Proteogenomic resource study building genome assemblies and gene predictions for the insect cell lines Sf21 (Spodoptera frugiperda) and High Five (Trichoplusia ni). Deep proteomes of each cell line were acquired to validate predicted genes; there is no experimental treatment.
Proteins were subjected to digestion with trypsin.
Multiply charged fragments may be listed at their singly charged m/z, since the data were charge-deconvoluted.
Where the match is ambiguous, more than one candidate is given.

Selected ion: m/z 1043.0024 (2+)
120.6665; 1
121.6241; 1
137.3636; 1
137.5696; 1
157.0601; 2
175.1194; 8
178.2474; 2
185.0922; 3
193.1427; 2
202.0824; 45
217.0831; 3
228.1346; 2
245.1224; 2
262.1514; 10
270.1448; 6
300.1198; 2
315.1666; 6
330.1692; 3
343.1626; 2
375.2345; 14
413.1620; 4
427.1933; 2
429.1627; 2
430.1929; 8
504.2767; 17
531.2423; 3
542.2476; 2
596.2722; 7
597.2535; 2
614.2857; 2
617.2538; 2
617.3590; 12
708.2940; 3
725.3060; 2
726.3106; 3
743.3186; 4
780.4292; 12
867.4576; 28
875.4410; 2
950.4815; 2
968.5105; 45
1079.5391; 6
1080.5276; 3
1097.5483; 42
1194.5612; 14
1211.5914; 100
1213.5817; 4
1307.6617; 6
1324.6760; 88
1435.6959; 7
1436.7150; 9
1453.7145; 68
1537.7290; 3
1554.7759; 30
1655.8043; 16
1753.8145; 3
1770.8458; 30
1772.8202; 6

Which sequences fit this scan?
SNLDTTELNETSYLELSR
Probability: 99%

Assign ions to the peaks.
[(175.1194, "y1"), (202.0824, "b2"), (217.0831, "internal DT"), (228.1346, "internal NL"), (245.1224, "y2-NH3"), (262.1514, "y2"), (315.1666, "b3"), (330.1692, "internal LDT"), (343.1626, "internal NLD"), (375.2345, "y3"), (413.1620, "b4-NH3"), (430.1929, "b4"), (504.2767, "y4"), (531.2423, "b5"), (614.2857, "b6-H2O"), (617.3590, "y5"), (743.3186, "b7-H2O"), (780.4292, "y6"), (867.4576, "y7"), (968.5105, "y8"), (1079.5391, "y9-H2O"), (1080.5276, "y9-NH3"), (1097.5483, "y9"), (1194.5612, "y10-NH3"), (1211.5914, "y10"), (1307.6617, "y11-NH3"), (1324.6760, "y11"), (1435.6959, "y12-H2O"), (1453.7145, "y12"), (1537.7290, "y13-NH3"), (1554.7759, "y13"), (1655.8043, "y14"), (1753.8145, "y15-NH3"), (1770.8458, "y15")]

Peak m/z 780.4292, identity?
The peak at m/z 780.4292 is y6: the last 6 residues (YLELSR), charge 1+.